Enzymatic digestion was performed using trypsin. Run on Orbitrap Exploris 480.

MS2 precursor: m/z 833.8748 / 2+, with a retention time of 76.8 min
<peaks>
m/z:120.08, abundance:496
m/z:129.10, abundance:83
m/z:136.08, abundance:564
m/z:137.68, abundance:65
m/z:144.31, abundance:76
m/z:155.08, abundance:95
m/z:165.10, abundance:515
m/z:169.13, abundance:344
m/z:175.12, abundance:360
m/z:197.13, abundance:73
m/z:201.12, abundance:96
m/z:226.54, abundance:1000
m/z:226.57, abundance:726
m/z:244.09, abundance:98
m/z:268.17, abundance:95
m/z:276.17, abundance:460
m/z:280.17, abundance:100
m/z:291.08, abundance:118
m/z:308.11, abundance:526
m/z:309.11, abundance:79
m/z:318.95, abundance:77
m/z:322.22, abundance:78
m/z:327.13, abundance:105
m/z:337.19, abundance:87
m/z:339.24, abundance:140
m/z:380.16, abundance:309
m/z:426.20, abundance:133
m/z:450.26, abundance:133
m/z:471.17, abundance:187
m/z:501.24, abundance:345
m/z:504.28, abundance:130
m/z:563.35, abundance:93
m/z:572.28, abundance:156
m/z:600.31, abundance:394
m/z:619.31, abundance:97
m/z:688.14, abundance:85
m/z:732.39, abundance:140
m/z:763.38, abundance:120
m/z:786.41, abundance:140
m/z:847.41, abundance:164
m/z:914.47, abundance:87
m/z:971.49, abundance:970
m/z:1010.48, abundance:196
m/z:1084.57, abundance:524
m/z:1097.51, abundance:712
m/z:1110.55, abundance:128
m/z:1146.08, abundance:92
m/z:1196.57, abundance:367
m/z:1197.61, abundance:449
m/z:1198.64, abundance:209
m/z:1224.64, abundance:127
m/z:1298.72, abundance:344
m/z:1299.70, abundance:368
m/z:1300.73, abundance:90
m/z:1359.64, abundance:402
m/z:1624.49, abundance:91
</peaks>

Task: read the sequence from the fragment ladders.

For precursor m/z 833.8748 and charge 2+: neutral mass 1665.735 Da.

y series from the C-terminal end, starting value H2O + H+ (19.018):
y1 175.12: +156.10 = R
y2 276.17: +101.05 = T
y4 504.28: +228.11 = perhaps D + L/I, or E + V, or M + P (order unknown)
y5 619.31: +115.03 = D
y6 732.39: +113.08 = L/I
y7 847.41: +115.02 = D
y8 1010.48: +163.07 = Y
y9 1097.51: +87.03 = S
y10 1196.57: +99.06 = V
y11 1359.64: +163.07 = Y
The whole peptide (MH+) lies 307.10 above the last y ion, matching perhaps C(+57.02) + F (order unknown)

With a proton (1.007) as the starting point, the b ladder from the N-terminus reads:
b2 308.11: +307.10 = perhaps C(+57.02) + F (order unknown)
b3 471.17: +163.06 = Y

Putting the steps together: {307.10}YVSYDLD{228.11}TR. This is not a full sequence. Each L may be isoleucine.

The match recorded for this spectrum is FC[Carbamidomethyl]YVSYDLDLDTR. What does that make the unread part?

307.10 = FC[Carbamidomethyl] (calculated 307.099)
228.11 = LD (calculated 228.111)
Total: 1665.734 Da calculated, 1665.735 Da from the precursor.

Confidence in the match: confident
Fragment assignments:
m/z 120.08: imm F
m/z 136.08: imm Y
m/z 175.12: y1
m/z 276.17: y2
m/z 308.11: b2
m/z 471.17: b3
m/z 504.28: y4
m/z 619.31: y5
m/z 732.39: y6
m/z 847.41: y7
m/z 1010.48: y8
m/z 1097.51: y9
m/z 1196.57: y10
m/z 1359.64: y11
Probable co-eluting peptide: LGPVTLLGQTIAPNDR [z=2] - b3 268.17, y4 501.24, y5 572.28, y7 786.41, y8 914.47, y9 971.49, y10 1084.57